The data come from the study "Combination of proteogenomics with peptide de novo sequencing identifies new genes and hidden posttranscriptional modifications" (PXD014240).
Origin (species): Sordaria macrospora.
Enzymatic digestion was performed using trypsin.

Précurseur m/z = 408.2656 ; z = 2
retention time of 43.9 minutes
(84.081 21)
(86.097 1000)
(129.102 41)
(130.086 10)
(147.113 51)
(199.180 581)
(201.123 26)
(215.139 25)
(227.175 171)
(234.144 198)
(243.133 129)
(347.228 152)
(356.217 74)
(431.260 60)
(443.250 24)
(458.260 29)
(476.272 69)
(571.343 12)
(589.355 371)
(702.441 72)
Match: LLLEISK
ID confidence: confident, 99%
Also possible: none found
Modifications: none; Formula: C38H70N8O11; Calculated monoisotopic mass: 814.5164 Da; Explained intensity: 98%; Cleavages seen: 6 of 6; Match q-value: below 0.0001; Organism: Sordaria macrospora; Observed mass: 814.517 Da; Residues the ladder does not order: none
Peaks accounted for: 86.097 = L/I immonium | 199.180 = a2 | 589.355 = y5 | 234.144 = y2 | 227.175 = b2 | 347.228 = y3 | 243.133 = int LE | 356.217 = int LLE | 702.441 = y6 | 476.272 = y4 | 147.113 = y1 | 129.102 = y1-H2O | 458.260 = y4-H2O | 201.123 = int IS | 215.139 = int LE-CO | 443.250 = int LEIS | 84.081 = K-NH3 immonium | 571.343 = y5-H2O | 130.086 = y1-NH3